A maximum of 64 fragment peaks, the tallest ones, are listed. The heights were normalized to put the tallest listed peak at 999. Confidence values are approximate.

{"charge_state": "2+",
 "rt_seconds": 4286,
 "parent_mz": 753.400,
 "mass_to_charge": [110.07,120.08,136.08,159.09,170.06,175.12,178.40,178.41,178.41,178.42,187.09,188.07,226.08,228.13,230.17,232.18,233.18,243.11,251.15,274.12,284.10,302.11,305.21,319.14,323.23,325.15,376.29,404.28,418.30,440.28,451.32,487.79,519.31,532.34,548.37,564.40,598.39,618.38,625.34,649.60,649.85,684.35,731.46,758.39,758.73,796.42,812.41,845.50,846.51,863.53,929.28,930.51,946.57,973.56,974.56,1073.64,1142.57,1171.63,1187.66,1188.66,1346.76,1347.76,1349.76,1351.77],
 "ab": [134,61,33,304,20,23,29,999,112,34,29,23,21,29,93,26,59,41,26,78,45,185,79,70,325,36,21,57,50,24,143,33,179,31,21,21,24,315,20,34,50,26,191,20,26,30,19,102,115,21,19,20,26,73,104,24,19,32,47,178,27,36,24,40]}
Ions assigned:
  319.14 y2 +WN
  404.28 b1 +[TMTpro]-V
  519.31 b2 +D
  618.38 b3 +V
  731.46 b4 +L
  845.50 b5 +N
  973.56 b6 +Q
  1187.66 b8 +VD
  302.11 y2-17
  376.29 a1
  159.09 immonium W
  305.21 tag ion
Peptide candidates: {"[TMTpro]-VDVLNQVDWN": "99%"}
Mods: a TMTpro tag on the N-terminus
Formula: C61[13C]7H105N15[15N]2O21
Theoretical neutral mass: 1504.7846 Da
Explained intensity: 31%
Protein match: Leukotriene A-4 hydrolase (LTA4H, P09960)
Termini: one end was not made by the enzyme
Order not fixed by the main ion series: V7-D8, W9-N10

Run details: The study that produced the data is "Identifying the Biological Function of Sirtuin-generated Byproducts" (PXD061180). Organism: Homo sapiens. Experimental condition: strain: HCT116; material: cell lysate; extract: soluble fraction after 48-58 °C heat gradient; multiplexed treatments: water control, O-acetyl-ADP-ribose, ADP-ribose, nicotinamide, NAD, AMP (1 mM each). Proteolysis was carried out with trypsin. Run on Orbitrap Fusion Lumos, fragmented with HCD.